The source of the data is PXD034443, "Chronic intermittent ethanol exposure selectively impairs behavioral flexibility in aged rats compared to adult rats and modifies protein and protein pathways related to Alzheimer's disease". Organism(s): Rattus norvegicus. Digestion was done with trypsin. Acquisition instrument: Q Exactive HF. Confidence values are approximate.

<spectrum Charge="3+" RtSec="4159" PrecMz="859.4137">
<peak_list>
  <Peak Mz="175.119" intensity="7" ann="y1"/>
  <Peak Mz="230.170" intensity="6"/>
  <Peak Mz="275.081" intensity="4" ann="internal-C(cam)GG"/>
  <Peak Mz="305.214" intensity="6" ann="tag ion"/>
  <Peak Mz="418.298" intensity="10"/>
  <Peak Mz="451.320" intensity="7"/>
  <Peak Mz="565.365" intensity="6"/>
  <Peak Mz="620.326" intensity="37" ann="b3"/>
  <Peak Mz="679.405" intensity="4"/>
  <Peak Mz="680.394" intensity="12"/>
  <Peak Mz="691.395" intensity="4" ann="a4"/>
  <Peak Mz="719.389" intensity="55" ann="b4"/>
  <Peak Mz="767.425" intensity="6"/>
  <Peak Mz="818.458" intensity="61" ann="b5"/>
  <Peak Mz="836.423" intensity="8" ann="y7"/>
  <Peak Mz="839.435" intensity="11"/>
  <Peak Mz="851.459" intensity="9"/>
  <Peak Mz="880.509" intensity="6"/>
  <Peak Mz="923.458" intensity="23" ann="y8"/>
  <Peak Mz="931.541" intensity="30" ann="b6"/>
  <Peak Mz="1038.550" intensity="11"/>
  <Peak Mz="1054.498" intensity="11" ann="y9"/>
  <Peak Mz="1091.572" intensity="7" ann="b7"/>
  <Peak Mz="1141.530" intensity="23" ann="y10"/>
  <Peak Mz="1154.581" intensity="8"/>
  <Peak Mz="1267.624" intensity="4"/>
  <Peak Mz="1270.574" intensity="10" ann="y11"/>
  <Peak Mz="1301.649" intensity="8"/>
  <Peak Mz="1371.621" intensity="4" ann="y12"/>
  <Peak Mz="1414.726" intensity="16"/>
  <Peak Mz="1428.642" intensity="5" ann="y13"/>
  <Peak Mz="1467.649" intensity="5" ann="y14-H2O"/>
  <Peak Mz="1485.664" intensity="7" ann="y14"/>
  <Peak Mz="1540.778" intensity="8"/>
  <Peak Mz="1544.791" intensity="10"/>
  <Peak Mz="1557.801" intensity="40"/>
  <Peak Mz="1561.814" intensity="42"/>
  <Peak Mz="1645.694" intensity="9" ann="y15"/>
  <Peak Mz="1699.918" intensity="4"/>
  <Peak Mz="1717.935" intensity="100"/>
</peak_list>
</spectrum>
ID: (tmtpro)-DAEVVLC(cam)GGTESMSQSPYSVR - 99%
Modified residues: a TMTpro tag on the N-terminus and carbamidomethylation on C7
Molecular formula: C101[13C]7H175N27[15N]2O39S2
Calculated monoisotopic mass: 2575.2219 Da
Precursor mass error: -1.0 ppm
Explained intensity: 49%
Cleavages seen: 13 of 20
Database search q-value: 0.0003
Protein match: 3-ketoacyl-CoA thiolase, mitochondrial (Acaa2, P13437)
Organism: Rattus norvegicus
Residues whose order the peaks leave open: D1-E3, Q15-V20
Further peaks fit a co-eluting peptide: (tmtpro)-LFDSIC(cam)NNK(tmtpro)/2 at m/z 859.97, with y1 (451.320); b2 (565.365); y3 (679.405); b3 (680.394); b4 (767.425); y4 (839.435); b5 (880.509); b7 (1154.581); y8 (1301.649)